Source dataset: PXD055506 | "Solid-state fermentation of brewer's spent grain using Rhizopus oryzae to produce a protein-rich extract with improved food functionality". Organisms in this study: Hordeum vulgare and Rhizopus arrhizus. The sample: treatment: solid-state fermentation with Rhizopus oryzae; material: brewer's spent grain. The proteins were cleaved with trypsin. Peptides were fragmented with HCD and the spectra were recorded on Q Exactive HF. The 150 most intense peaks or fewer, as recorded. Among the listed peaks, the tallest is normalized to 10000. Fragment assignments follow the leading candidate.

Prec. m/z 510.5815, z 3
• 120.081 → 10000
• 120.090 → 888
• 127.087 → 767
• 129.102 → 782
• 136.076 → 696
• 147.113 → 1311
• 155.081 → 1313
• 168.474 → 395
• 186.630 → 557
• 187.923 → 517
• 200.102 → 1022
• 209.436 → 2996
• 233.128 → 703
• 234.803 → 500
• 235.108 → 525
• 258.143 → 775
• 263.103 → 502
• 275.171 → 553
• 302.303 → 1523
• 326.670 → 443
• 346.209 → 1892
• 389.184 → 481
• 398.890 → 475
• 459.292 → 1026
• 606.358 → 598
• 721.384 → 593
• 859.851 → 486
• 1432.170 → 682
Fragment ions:
147.113 → y1
275.171 → y2
346.209 → y3
459.292 → y4
606.358 → y5
721.384 → y6
155.081 → b2
129.102 → y1-H2O
258.143 → y2-NH3
127.087 → a2
200.102 → int(AQ)
235.108 → int(FS)
263.103 → int(DF)
389.184 → int(PYQ)
120.081 → Imm-F
136.076 → Imm-Y
Putative peptide: GPYQEFSDFLAQK
Probability correct: 99%
Mods: none
Calculated mass: 1528.7198 Da
Error: +1.9 ppm
Intensity explained: 69%
Bond coverage: 7 of 12
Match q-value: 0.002
Measured neutral mass: 1528.723 Da